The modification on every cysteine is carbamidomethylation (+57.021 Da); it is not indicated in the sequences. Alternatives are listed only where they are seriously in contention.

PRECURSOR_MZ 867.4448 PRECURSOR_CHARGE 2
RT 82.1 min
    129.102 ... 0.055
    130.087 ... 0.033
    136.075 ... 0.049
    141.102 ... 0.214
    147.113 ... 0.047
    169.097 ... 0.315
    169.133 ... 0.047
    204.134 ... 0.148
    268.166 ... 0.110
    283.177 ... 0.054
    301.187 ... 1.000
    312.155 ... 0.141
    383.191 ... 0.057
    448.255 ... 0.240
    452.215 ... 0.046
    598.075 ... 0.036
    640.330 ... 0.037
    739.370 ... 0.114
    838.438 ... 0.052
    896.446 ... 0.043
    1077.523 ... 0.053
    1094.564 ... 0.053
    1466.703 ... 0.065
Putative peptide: APVDGTVQQVQYFPGK
Estimated confidence: confident, 99%
Cleavages seen: 10 of 15; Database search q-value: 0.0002; Precursor neutral mass: 1732.875 Da; Residues whose order the peaks leave open: A1-P2, G5-V7, Q11-Y12
Matched peaks:
    129.102 ... 0.055 (y1-18)
    130.087 ... 0.033 (y1-17)
    136.075 ... 0.049 (Y immonium)
    141.102 ... 0.214 (a2)
    147.113 ... 0.047 (y1)
    169.097 ... 0.315 (b2)
    169.133 ... 0.047 (?)
    204.134 ... 0.148 (y2)
    268.166 ... 0.110 (b3)
    283.177 ... 0.054 (y3-18)
    301.187 ... 1.000 (y3)
    312.155 ... 0.141 (int PVD)
    383.191 ... 0.057 (b4)
    448.255 ... 0.240 (y4)
    452.215 ... 0.046 (?)
    598.075 ... 0.036 (?)
    640.330 ... 0.037 (b7)
    739.370 ... 0.114 (y6)
    838.438 ... 0.052 (y7)
    896.446 ... 0.043 (b9)
    1077.523 ... 0.053 (?)
    1094.564 ... 0.053 (y9)
    1466.703 ... 0.065 (?)

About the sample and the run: The proteins were cleaved with trypsin. Data were collected with HCD fragmentation on Q Exactive HF.